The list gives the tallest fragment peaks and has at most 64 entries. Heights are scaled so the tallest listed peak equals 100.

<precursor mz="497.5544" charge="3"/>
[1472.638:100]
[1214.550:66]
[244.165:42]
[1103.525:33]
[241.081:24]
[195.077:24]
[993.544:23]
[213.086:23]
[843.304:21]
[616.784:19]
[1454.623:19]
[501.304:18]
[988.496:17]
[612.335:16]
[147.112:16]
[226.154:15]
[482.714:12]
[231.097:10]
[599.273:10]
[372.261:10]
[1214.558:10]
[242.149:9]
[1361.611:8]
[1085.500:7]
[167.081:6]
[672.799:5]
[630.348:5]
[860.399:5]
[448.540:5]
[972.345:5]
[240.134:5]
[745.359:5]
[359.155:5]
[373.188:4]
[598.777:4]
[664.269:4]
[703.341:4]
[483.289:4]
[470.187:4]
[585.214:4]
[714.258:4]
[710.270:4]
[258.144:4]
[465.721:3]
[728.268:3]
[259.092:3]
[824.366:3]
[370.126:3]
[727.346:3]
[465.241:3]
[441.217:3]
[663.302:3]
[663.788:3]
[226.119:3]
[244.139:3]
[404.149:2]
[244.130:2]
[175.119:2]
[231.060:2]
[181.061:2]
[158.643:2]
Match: EEEDKDDEEKPK
Certainty: 0.99
Modifications: none | Elemental formula: C60H95N15O29 | Matched intensity: 58% | Bonds covered: 11 of 11 | Precursor neutral mass: 1489.641 Da | Stretches of unproven order: none
Ion assignments:
y1 147.112
y2-H2O 226.154
internal DD 231.060
a2 231.097
internal EK-H2O 240.134
b2-H2O 241.081
y4-H2O^2+ 242.149
internal DK 244.130
y2 244.165
internal EK 258.144
b2 259.092
internal DKD 359.155
b3-H2O 370.126
y3 372.261
y6^2+ 373.188
y4-H2O 483.289
y4 501.304
y5-H2O 612.335
y10^2+ 616.784
y5 630.348
b11-NH3^2+ 664.269
y11-NH3^2+ 672.799
b6-H2O 728.268
y6 745.359
b7-H2O 843.304
y7 860.399
b8-H2O 972.345
y8 988.496
y9-H2O 1085.500
y9 1103.525
y10-H2O 1214.550
y11 1361.611

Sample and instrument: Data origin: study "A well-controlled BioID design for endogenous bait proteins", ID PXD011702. Sample source (organism): Homo sapiens. Sample conditions: strain: HCT116; material: cells; treatment: doxorubicin and biotin; dose: doxorubicin 1 µM; biotin 50 µM; time: 24 h; medium: McCoy's 5A with dialyzed FBS; extract: streptavidin enrichment of biotinylated proteins. Proteins were proteolysed with trypsin. Instrument | Q Exactive. These are deconvoluted peaks, so an ion of higher charge, the precursor included, can appear at its 1+ m/z.